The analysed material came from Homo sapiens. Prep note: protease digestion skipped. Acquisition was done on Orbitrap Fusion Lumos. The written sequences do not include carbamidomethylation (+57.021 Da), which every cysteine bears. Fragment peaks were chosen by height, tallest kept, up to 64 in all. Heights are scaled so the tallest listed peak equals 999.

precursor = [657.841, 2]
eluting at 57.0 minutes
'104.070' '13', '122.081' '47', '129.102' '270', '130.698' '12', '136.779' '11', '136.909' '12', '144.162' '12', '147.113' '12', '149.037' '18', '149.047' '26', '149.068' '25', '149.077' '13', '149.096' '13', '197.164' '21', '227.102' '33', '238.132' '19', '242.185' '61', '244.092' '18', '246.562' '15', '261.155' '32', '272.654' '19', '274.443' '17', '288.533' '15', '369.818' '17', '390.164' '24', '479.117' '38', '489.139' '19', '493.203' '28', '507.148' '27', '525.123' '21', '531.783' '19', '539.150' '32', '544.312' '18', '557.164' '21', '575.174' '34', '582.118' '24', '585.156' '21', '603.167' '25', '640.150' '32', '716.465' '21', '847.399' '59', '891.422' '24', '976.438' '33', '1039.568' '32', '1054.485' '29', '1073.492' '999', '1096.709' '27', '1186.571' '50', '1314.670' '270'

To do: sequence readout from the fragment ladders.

Precursor (2+) at m/z 657.841: neutral mass 1313.667 Da.

y fragments, read from the C-terminus, starting with one water and one proton (19.018):
y1 147.113: +128.095 = K
y2 261.155: +114.042 = N
y ion 847.399: +586.244 = residues not identified by this step
y ion 976.438: +129.039 = E
y ion 1073.492: +97.054 = P
y ion 1186.571: +113.079 = L/I
Going from the last y ion to the whole peptide (MH+): 128.10 = K

From these steps alone: KLPE[586.244 Da]NK. Read L as L or I.

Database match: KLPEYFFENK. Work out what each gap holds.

The gap of 586.244 is YFFE, calculated 586.243.
The whole peptide comes to 1313.666 Da, against 1313.667 measured.

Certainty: secure, 99%
Annotated peaks: {"y1": 147.113, "y2": 261.155, "y6": 847.399, "y7": 976.438, "y8": 1073.492, "y9": 1186.571, "b2": 242.185, "y1-H2O": 129.102, "precursor": 1314.670, "PE internal": 227.102, "EN internal": 244.092, "PEY internal": 390.164}